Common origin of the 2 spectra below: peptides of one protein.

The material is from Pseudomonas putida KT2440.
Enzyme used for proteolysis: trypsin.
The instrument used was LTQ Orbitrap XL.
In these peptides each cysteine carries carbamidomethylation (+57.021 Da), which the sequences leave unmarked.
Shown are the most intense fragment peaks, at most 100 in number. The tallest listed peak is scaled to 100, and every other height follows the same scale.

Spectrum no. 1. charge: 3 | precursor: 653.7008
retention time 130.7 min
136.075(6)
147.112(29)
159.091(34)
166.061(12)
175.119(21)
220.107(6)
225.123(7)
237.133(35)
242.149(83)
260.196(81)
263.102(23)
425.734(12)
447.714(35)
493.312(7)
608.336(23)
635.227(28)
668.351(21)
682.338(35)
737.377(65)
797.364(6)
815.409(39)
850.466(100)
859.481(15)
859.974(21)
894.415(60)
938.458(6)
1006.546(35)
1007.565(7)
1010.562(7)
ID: LQIKVNEQGVIEDAKFK
Est. probability: 0.99
Fragment annotation: 147.11 y1 | 225.12 b2-NH3 | 242.15 b2 | 425.73 y7^2 | 493.31 y4 | 608.34 y5 | 737.38 y6 | 850.47 y7 | 859.48 y15^2 | 1006.55 y9 | 1010.56 b9

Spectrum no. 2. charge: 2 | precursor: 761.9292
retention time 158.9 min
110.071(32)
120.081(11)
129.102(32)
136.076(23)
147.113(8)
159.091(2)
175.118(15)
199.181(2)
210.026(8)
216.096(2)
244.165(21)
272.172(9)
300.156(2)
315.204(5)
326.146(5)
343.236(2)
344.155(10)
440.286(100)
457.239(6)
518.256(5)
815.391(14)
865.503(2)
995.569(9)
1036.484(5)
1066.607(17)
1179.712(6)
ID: NTQLAEELALPPVK
Est. probability: 0.99
Fragment annotation: 129.10 y1-H2O | 147.11 y1 | 216.10 b2 | 326.15 b3-H2O | 343.24 y3 | 344.16 b3 | 440.29 y4 | 457.24 b4 | 995.57 y9 | 1066.61 y10 | 1179.71 y11

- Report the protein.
  Iron-sulfur cluster assembly scaffold protein IscU (iscU, Q88PK7).

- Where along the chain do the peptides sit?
  LQIKVNEQGVIEDAKFK (43-59), NTQLAEELALPPVK (90-103).

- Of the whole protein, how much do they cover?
  24% of the protein: 31 of 128 residues.